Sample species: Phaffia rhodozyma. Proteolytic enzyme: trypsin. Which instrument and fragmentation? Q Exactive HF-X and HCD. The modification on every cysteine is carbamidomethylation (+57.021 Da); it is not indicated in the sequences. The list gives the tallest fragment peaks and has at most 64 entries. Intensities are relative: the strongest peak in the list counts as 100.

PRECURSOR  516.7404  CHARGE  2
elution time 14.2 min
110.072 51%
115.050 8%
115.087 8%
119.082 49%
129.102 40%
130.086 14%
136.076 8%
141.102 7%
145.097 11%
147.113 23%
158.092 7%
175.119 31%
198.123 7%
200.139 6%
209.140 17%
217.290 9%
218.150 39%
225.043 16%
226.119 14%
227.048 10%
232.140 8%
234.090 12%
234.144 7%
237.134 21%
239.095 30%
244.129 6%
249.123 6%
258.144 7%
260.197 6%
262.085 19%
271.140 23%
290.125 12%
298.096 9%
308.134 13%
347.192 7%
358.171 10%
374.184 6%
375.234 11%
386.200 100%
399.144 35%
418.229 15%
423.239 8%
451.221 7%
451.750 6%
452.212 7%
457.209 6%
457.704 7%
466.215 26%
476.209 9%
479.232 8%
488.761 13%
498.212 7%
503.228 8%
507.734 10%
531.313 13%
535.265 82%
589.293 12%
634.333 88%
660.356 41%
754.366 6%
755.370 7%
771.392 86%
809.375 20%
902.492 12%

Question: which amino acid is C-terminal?
That is arginine (R).

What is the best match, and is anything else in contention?
- TCHVCSLR | 99%

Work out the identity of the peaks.
386.200 y6++; 634.333 y5+; 771.392 y6+; 535.265 y4+; 110.072 immonium H; 399.144 b3+; 175.119 y1+; 466.215 y7++; 237.134 internal HV; 262.085 b2+; 209.140 internal HV-CO; 234.090 a2+; 375.234 y3+; 507.734 p-H2O++; 298.096 internal CH; 457.704 y7-NH3++; 158.092 y1-NH3+; 498.212 b4+; 457.209 y7-H2O++; 754.366 y6-NH3+